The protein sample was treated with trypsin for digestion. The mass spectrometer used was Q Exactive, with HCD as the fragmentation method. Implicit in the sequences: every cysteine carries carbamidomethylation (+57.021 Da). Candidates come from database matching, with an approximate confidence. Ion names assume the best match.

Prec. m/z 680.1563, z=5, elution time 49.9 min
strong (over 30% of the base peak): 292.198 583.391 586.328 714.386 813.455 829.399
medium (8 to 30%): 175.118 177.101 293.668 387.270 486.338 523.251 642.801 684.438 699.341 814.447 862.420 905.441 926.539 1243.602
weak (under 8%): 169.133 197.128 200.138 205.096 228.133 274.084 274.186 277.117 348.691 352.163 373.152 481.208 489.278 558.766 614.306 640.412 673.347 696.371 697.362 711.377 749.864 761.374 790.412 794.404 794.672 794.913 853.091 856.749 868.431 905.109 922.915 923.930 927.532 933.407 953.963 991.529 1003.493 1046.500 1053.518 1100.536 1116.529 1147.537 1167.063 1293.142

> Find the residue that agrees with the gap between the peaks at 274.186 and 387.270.
A residue mass of 113.084, that of leucine or isoleucine (L/I), matches the observed gap of 113.084.

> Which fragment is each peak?
175.118 y1 +R | 274.186 y2 +V | 387.270 y3 +I | 486.338 y4 +V | 583.391 y5 +P | 292.198 y5++ | 684.438 y6 +T | 205.096 b2 +GF | 352.163 b3 +F | 481.208 b4 +E | 933.407 b8 | 1046.500 b9 +I | 1147.537 b10 +T | 642.801 b11++ +H | 699.341 b12++ +L | 749.864 b13++ +T | 922.915 b16++ +CAD | 1243.602 b22++ | 829.399 b22+++ | 862.420 b23+++ +V | 905.109 b24+++ +Q | 991.529 y18-H2O++ | 177.101 a2 | 169.133 int(PV-CO) | 197.128 int(PV) | 200.138 int(VQ-CO) | 228.133 int(VQ) | 277.117 int(FE) | 523.251 int(FFEV) | 905.441 b24+++ isotope

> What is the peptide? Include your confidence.
GFFEVTHDITHLTCADFLRAPGVQTPVIVR
Estimated probability: 99%
Other contenders: none found

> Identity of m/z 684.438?
The ion y6 accounts for m/z 684.438: the last 6 residues (TPVIVR), charge 1+.

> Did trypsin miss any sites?
Count: 1. Location: after R19.